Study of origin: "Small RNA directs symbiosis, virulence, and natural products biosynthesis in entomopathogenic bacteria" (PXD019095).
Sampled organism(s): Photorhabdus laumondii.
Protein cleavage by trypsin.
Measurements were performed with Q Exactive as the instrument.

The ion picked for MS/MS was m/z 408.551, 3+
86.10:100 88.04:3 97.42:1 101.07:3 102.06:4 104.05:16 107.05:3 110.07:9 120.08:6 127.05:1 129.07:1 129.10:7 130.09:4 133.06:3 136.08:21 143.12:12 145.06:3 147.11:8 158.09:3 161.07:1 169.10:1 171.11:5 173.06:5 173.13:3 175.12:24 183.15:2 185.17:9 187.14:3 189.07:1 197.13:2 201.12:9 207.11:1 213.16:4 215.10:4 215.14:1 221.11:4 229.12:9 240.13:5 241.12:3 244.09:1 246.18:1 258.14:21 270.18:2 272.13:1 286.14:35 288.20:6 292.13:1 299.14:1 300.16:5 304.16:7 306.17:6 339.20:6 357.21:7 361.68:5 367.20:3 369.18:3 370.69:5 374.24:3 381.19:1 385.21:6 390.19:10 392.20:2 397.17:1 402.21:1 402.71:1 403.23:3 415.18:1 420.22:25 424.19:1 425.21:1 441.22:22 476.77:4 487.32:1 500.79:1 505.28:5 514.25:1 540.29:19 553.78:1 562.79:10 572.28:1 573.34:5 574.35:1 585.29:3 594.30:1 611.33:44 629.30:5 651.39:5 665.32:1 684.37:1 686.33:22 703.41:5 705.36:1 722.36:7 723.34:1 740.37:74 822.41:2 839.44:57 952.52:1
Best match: VN(deam)GIVEAVHER, high
Mods: deamidation on N2
Chemical formula: C52H86N16O18
Calculated monoisotopic mass: 1222.6306 Da
Intensity explained: 72%
Bond coverage: 10 of 10
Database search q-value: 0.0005
Stretches of unproven order: none
Fragment annotation: imm. L/I (86.10); y6+ (740.37); y7+ (839.44); y5+ (611.33); int. N(deam)GI (286.14); y7++ (420.22); y1+ (175.12); y3+ (441.22); y4+ (540.29); int. GI-CO (143.12); y10++ (562.79); int. IV-CO (185.17); int. VE-CO (201.12); int. VE (229.12); imm. H (110.07); a4+ (357.21); y6-H2O+ (722.36); y2+ (304.16); b4+ (385.21); y5++ (306.17); y9++ (505.28); y6++ (370.69); y6-H2O++ (361.68); int. GI (171.11); int. N(deam)G (173.06); int. VEA (300.16); imm. E (102.06); int. IV (213.16); b2+ (215.10); y3++ (221.11); y8++ (476.77); b4-H2O+ (367.20); y1-NH3+ (158.09); int. N(deam)G-CO (145.06); int. GIV (270.18); y7-NH3+ (822.41); y10-H2O++ (553.78); y3-NH3+ (424.19); b3+ (272.13); y6-NH3+ (723.34); y5-NH3+ (594.30); y8+ (952.52)